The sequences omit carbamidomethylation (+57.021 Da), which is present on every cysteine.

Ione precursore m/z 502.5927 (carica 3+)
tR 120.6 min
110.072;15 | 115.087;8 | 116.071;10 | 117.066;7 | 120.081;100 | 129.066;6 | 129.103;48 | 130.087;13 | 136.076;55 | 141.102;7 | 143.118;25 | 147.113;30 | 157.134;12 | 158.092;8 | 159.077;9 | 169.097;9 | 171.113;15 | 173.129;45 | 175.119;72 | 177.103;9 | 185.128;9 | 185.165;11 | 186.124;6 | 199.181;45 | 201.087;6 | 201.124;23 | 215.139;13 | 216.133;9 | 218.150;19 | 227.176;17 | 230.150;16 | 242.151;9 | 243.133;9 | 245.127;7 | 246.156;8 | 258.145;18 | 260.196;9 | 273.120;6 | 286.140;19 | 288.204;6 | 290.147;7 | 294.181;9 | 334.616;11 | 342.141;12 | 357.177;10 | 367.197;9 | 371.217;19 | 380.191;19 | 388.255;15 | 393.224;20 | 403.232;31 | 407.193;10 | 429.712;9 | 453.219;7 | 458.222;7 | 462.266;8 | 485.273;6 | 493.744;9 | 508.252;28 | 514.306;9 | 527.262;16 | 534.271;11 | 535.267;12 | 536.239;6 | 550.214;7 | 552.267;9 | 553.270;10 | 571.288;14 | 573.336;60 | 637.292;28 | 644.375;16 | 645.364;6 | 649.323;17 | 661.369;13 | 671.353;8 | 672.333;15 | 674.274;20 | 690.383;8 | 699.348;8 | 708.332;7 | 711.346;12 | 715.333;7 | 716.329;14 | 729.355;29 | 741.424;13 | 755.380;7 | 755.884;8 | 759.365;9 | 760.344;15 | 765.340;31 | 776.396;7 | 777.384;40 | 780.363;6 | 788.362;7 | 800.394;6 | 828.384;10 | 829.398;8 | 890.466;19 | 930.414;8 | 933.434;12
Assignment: SKYN(deam)GVDPAAVIDR - 85%; alternatively something else - 15%
Mods: deamidation on N4 | Chemical formula: C65H104N18O23 | Calculated mass: 1504.7522 Da | Precursor mass error: +2.7 ppm | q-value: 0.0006 | Measured neutral mass: 1504.756 Da | Residues the ladder does not order: S1-K2, Y3-D7, A10-V11
Fragment annotation: 175.12 (y1) | 573.34 (y5) | 136.08 (imm(Y)) | 765.34 (b7) | 403.23 (y3) | 371.22 (y7(2+)) | 644.38 (y6) | 741.42 (y7) | 933.43 (b9) | 407.19 (int KYN(deam)) | 552.27 (b11(2+)) | 216.13 (b2) | 242.15 (int AAV) | 158.09 (y1-NH3) | 458.22 (b9-H2O(2+)) | 290.15 (y2) | 273.12 (y2-NH3) | 485.27 (y4-NH3)

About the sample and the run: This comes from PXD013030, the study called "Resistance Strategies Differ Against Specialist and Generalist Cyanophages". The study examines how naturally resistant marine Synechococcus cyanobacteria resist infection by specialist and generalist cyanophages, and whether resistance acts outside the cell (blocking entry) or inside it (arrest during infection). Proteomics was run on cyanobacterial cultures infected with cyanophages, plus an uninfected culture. Sample conditions: organism: Synechococcus; treatment: cyanophage infection. Cleavage enzyme: trypsin. Peptides were fragmented with HCD and the spectra were recorded on Q Exactive.